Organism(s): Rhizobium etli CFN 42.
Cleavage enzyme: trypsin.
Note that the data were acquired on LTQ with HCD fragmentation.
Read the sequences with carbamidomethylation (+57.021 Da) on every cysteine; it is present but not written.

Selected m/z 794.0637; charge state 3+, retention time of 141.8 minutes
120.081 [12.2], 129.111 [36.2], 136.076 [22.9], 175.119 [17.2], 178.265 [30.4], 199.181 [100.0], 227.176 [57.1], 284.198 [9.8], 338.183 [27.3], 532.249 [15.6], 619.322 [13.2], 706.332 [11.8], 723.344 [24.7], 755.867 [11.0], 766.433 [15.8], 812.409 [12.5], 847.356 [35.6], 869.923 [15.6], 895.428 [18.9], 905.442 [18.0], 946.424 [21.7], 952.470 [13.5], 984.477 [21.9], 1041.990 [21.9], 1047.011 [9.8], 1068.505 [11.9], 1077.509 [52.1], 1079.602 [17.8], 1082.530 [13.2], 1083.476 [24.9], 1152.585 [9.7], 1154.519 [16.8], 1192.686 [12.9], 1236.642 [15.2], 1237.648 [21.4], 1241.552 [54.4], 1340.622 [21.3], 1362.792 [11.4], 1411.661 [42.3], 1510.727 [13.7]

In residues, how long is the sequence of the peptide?
Number of residues: 23.

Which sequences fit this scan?
* LLAN[Deamidated]GTADLVAVSAHVAEDQNRD (very high)

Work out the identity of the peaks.
199.181 [a(2)+], 227.176 [b(2)+], 1241.552 [y(11)+], 1077.509 [y(21)++], 1411.661 [y(13)+], 847.356 [y(7)+], 1083.476 [y(9)+], 1041.990 [y(20)++], 984.477 [y(19)++], 946.424 [y(8)+], 1340.622 [y(12)+], 905.442 [y(17)++], 1154.519 [y(10)+], 869.923 [y(16)++], 532.249 [y(4)+], 1510.727 [y(14)+], 812.409 [y(15)++], 1068.505 [y(21)-H2O++], 706.332 [y(13)++], 755.867 [y(14)++], 284.198 [int. LVA]

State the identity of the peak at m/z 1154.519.
The peak at m/z 1154.519 belongs to y(10)+, i.e. the last 10 residues (AHVAEDQNRD), charge 1+.

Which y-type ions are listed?
y4, y7, y8, y9, y10, y11, y12, y13, y14, y15, y16, y17, y19, y20 and y21.

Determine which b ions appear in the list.
b2.